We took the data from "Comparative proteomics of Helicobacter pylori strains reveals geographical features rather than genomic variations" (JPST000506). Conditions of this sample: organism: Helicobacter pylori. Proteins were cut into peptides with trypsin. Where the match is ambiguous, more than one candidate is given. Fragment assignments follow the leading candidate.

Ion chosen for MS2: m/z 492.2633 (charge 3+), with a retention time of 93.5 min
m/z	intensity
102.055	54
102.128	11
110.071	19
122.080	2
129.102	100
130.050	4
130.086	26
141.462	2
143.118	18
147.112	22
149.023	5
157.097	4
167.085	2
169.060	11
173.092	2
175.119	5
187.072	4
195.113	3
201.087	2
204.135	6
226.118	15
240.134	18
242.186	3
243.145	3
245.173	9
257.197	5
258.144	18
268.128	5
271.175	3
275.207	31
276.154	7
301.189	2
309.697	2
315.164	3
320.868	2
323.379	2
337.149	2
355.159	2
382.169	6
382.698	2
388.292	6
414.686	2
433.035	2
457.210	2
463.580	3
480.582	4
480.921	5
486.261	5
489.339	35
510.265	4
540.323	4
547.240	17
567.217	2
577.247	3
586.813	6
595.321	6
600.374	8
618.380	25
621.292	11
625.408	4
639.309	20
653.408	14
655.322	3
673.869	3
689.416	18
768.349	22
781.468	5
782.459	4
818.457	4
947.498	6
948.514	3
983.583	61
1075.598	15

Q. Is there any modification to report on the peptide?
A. No, none.

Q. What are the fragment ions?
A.
mz,ion
147.112,y1
275.207,y2
388.292,y3
489.339,y4
245.173,y4^2
618.380,y5
309.697,y5^2
689.416,y6
818.457,y7
947.498,y8
1075.598,y9
595.321,y10^2
187.072,b2
129.102,y1-H2O
130.086,y1-NH3
257.197,y2-H2O
600.374,y5-H2O
586.813,y10-NH3^2
169.060,b2-H2O
268.128,b3-H2O
382.169,b4-H2O
510.265,b5-H2O
639.309,b6-H2O
768.349,b7-H2O
102.055,a1
258.144,a3
486.261,prec-H2O^3
157.097,int(GV)
173.092,int(EA-CO)
201.087,int(EA)
242.186,int(IK)
243.145,int(NK)

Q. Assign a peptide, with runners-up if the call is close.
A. EGVNKEEAETIKK (99%)

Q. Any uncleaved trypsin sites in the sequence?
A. 2, on the C-terminal side of K5 and K12.